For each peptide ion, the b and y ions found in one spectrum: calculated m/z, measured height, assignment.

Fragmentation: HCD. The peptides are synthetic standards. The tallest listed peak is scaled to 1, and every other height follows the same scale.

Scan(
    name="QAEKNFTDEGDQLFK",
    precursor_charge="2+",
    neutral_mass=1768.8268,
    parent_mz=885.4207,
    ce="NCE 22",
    masses=np.array([1476.660, 1313.601, 1235.517, 1199.558, 1052.490, 951.442, 934.427, 836.415, 821.391, 819.400, 812.368, 785.873, 738.834, 721.352, 718.352, 707.372, 682.292, 535.324, 457.241, 407.265, 329.146, 294.181, 200.103, 147.113]),
    heights=np.array([0.19, 0.85, 0.41, 0.82, 0.70, 0.32, 0.42, 0.94, 0.45, 0.18, 0.16, 0.48, 0.18, 0.58, 0.24, 0.48, 0.26, 1.00, 0.31, 0.19, 0.42, 0.66, 0.24, 0.35]),
    ion=["b13", "y11", "b11", "y10", "y9", "y8", "b8", "y7", "y14++", "b7", "b14++", "y13++", "b13++", "y12++", "b6", "y6", "b12++", "y4", "b4", "y3", "b3", "y2", "b2", "y1"]
)

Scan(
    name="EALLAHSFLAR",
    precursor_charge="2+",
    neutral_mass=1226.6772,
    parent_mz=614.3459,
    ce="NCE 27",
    masses=np.array([1053.573, 1027.605, 982.536, 914.521, 869.452, 801.437, 730.399, 722.383, 635.351, 593.341, 549.825, 514.306, 506.309, 498.292, 491.771, 457.764, 427.255, 401.222, 365.703, 359.240, 314.171, 246.156, 201.087, 175.119]),
    heights=np.array([0.03, 0.08, 0.03, 0.37, 0.02, 1.00, 0.94, 0.04, 0.12, 0.56, 0.18, 0.47, 0.12, 0.09, 0.01, 0.42, 0.16, 0.21, 0.24, 0.05, 0.66, 0.06, 0.43, 0.11]),
    ion=["b10", "y9", "b9", "y8", "b8", "y7", "y6", "b7", "b6", "y5", "y10++", "y9++", "y4", "b5", "b9++", "y8++", "b4", "y7++", "y6++", "y3", "b3", "y2", "b2", "y1"]
)

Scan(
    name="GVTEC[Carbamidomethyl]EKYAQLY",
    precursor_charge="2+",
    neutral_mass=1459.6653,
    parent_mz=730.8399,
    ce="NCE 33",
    masses=np.array([1304.583, 1279.599, 1203.535, 1166.515, 1074.492, 1038.456, 967.419, 914.462, 804.356, 785.419, 676.261, 640.303, 583.761, 547.218, 537.750, 519.732, 484.213, 423.224, 402.681, 387.187, 295.165, 258.145, 182.081, 157.097]),
    heights=np.array([0.04, 0.04, 0.06, 0.49, 0.15, 0.42, 0.34, 0.08, 0.17, 0.13, 0.15, 0.05, 0.07, 0.12, 0.01, 0.12, 0.04, 0.05, 0.02, 0.10, 0.95, 0.38, 1.00, 0.48]),
    ion=["y10", "b11", "y9", "b10", "y8", "b9", "b8", "y7", "b7", "y6", "b6", "b11++", "b10++", "b5", "y8++", "b9++", "b8++", "y3", "b7++", "b4", "y2", "b3", "y1", "b2"]
)

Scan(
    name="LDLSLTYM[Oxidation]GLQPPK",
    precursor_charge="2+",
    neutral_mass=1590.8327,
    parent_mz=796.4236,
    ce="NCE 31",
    masses=np.array([1363.729, 1251.629, 1250.645, 1163.613, 1123.570, 1050.529, 1010.486, 949.481, 786.418, 643.366, 639.382, 542.318, 475.244, 469.277, 429.234, 341.218, 244.166, 229.118, 147.113]),
    heights=np.array([0.02, 0.04, 0.09, 0.07, 0.01, 0.28, 0.02, 0.17, 0.09, 0.02, 0.10, 0.02, 0.01, 0.04, 0.09, 1.00, 0.19, 0.17, 0.04]),
    ion=["y12", "b11", "y11", "y10", "b10", "y9", "b9", "y8", "y7", "b6", "y6", "b5", "y8++", "y4", "b4", "y3", "y2", "b2", "y1"]
)

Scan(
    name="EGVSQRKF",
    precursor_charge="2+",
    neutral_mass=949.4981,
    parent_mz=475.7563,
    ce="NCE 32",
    masses=np.array([821.463, 785.426, 764.441, 665.373, 578.341, 450.282, 411.235, 393.217, 382.724, 333.190, 187.071, 166.086]),
    heights=np.array([0.09, 0.05, 0.16, 1.00, 0.14, 0.09, 0.19, 0.25, 0.12, 0.26, 0.22, 0.10]),
    ion=["y7", "b7", "y6", "y5", "y4", "y3", "y7++", "b7++", "y6++", "y5++", "b2", "y1"]
)

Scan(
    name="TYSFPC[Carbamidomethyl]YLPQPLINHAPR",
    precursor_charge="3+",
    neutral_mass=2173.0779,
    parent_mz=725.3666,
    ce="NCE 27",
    masses=np.array([1418.790, 1255.727, 1142.643, 1045.590, 1032.450, 955.491, 917.532, 911.975, 838.440, 820.479, 789.914, 709.899, 707.395, 628.367, 594.311, 571.825, 499.219, 480.268, 459.269, 354.201, 352.150, 343.209, 272.172, 265.118, 175.119]),
    heights=np.array([0.02, 0.04, 0.48, 0.02, 0.01, 0.17, 0.23, 0.07, 1.00, 0.01, 0.07, 0.05, 0.04, 0.07, 0.08, 0.18, 0.02, 0.02, 0.08, 0.01, 0.17, 0.03, 0.05, 0.29, 0.01]),
    ion=["y12", "y11", "y10", "y9", "b8", "y16++", "y8", "y15++", "y14++", "y7", "y13++", "y12++", "y6", "y11++", "y5", "y10++", "b4", "y4", "y8++", "y6++", "b3", "y3", "y2", "b2", "y1"]
)

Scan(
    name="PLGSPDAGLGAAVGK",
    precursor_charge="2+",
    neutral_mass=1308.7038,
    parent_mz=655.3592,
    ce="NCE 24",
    masses=np.array([1212.658, 1163.605, 1106.584, 1099.574, 1042.553, 1007.516, 955.521, 936.479, 858.468, 808.420, 743.441, 672.404, 638.314, 615.382, 606.833, 567.277, 550.291, 521.780, 502.298, 478.264, 452.250, 445.277, 374.240, 355.198, 303.203, 268.166, 211.144, 204.134, 147.113]),
    heights=np.array([0.10, 0.02, 0.09, 0.78, 0.12, 0.08, 1.00, 0.05, 0.06, 0.05, 0.14, 0.13, 0.07, 0.04, 0.16, 0.08, 0.05, 0.04, 0.14, 0.15, 0.03, 0.02, 0.06, 0.90, 0.12, 0.24, 0.56, 0.27, 0.09]),
    ion=["y14", "b14", "b13", "y13", "y12", "b12", "y11", "b11", "y10", "b9", "y9", "y8", "b7", "y7", "y14++", "b6", "y13++", "y12++", "y6", "y11++", "b5", "y5", "y4", "b4", "y3", "b3", "b2", "y2", "y1"]
)

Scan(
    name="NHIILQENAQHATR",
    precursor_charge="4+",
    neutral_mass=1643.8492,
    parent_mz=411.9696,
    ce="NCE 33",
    masses=np.array([926.444, 797.401, 719.420, 683.358, 612.321, 591.361, 527.755, 484.263, 478.277, 463.726, 399.204, 365.193, 347.204, 342.183, 306.664, 296.184, 276.167, 252.109, 242.635, 175.119]),
    heights=np.array([0.03, 0.07, 0.01, 0.10, 0.17, 0.11, 0.01, 0.50, 0.61, 0.07, 0.10, 1.00, 0.34, 0.09, 0.02, 0.01, 0.16, 0.74, 0.12, 0.14]),
    ion=["y8", "y7", "b6", "y6", "y5", "b5", "y9++", "y4", "b4", "y8++", "y7++", "b3", "y3", "y6++", "y5++", "b5++", "y2", "b2", "y4++", "y1"]
)

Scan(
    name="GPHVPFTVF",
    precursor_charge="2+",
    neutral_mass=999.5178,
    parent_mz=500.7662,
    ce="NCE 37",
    masses=np.array([835.446, 736.378, 709.392, 635.330, 488.262, 391.209, 368.692, 292.140, 265.155, 244.634, 166.086, 155.081]),
    heights=np.array([0.04, 0.33, 0.10, 0.09, 0.03, 0.85, 0.03, 0.61, 0.12, 0.02, 1.00, 0.02]),
    ion=["b8", "b7", "y6", "b6", "b5", "b4", "b7++", "b3", "y2", "b5++", "y1", "b2"]
)

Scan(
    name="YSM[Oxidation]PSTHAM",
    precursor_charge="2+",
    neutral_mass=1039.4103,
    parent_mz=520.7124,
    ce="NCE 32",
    masses=np.array([877.354, 790.322, 643.287, 546.234, 459.202, 446.187, 410.668, 398.138, 395.665, 358.154, 322.147, 251.103, 221.095, 150.058]),
    heights=np.array([0.14, 0.13, 1.00, 0.09, 0.09, 0.02, 0.02, 0.07, 0.10, 0.18, 0.06, 0.13, 0.07, 0.09]),
    ion=["y8", "y7", "y6", "y5", "y4", "b8++", "b7++", "b3", "y7++", "y3", "y6++", "b2", "y2", "y1"]
)

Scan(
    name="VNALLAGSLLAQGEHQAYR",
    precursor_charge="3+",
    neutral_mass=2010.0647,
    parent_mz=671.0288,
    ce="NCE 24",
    masses=np.array([1500.755, 1429.718, 1285.665, 1172.581, 1059.497, 988.460, 956.505, 899.484, 863.965, 860.401, 839.499, 807.423, 803.379, 750.881, 726.414, 715.363, 686.852, 674.337, 643.336, 639.382, 586.794, 582.361, 537.278, 530.252, 511.324, 494.733, 430.704, 409.219, 398.240, 338.182, 285.156, 214.119, 175.119]),
    heights=np.array([0.01, 0.01, 0.01, 0.02, 0.06, 0.05, 0.12, 0.43, 0.37, 0.07, 0.01, 0.99, 0.01, 1.00, 0.01, 0.67, 0.08, 0.03, 0.05, 0.01, 0.06, 0.05, 0.02, 0.04, 0.08, 0.01, 0.01, 0.02, 0.18, 0.02, 0.43, 0.30, 0.02]),
    ion=["y14", "y13", "y11", "y10", "y9", "y8", "y18++", "y17++", "y16++", "y7", "b9", "y15++", "y6", "y14++", "b8", "y13++", "y12++", "y5", "y11++", "b7", "y10++", "b6", "y4", "y9++", "b5", "y8++", "y7++", "y3", "b4", "y2", "b3", "b2", "y1"]
)

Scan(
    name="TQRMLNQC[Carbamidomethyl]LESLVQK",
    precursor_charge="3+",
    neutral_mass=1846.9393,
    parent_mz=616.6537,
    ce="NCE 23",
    masses=np.array([1032.471, 976.513, 872.441, 816.483, 809.924, 787.395, 744.382, 703.398, 637.803, 630.339, 609.811, 574.356, 573.281, 552.790, 516.739, 488.760, 487.324, 436.724, 408.745, 386.215, 374.240, 372.695, 275.171, 230.114, 147.113]),
    heights=np.array([0.08, 0.43, 0.25, 0.83, 0.64, 0.07, 0.30, 1.00, 0.20, 0.24, 0.16, 0.33, 0.24, 0.17, 0.50, 0.16, 0.05, 0.50, 0.07, 0.04, 0.14, 0.06, 0.16, 0.05, 0.19]),
    ion=["b8", "y8", "b7", "y7", "y13++", "b13++", "b6", "y6", "b10++", "b5", "y10++", "y5", "b9++", "y9++", "b8++", "y8++", "y4", "b7++", "y7++", "b3", "y3", "b6++", "y2", "b2", "y1"]
)